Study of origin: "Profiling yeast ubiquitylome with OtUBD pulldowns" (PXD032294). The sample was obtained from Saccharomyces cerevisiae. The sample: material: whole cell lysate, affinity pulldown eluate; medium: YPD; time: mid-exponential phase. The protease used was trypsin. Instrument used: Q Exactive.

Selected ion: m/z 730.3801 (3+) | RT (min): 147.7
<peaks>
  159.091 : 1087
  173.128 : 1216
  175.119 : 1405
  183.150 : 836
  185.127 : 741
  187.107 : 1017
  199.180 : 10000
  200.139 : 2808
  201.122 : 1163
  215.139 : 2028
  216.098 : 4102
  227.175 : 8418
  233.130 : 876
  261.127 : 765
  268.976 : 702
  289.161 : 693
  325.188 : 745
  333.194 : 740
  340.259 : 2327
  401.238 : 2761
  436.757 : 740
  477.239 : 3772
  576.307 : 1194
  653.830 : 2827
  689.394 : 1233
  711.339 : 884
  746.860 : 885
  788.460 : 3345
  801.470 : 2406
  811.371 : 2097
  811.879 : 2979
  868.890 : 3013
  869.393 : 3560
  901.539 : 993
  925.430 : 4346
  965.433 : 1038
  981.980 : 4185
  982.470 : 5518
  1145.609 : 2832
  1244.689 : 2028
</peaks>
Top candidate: IIILDEADSMTADAQSALRR
How sure: strong
Molecular formula: C91H157N27O33S; Precursor mass error: +1.2 ppm; Share of listed intensity explained: 55%; Bond coverage: 8 of 19; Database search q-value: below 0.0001; Source protein: Replication factor C subunit 2 (RFC2, P40348); Residues: 136-155; Organism: Saccharomyces cerevisiae; Observed mass: 2188.118 Da; Residues whose order the peaks leave open: D5-E6, S9-D13, A14-R19
Ions assigned:
175.119 y1
185.127 AL internal
199.180 a2
216.098 QS internal
227.175 b2
340.259 b3
401.238 y7++
653.830 y12++
711.339 y13++
746.860 y14++
801.470 y7
868.890 y16++
869.393 y16++ iso1
925.430 y17++
981.980 y18++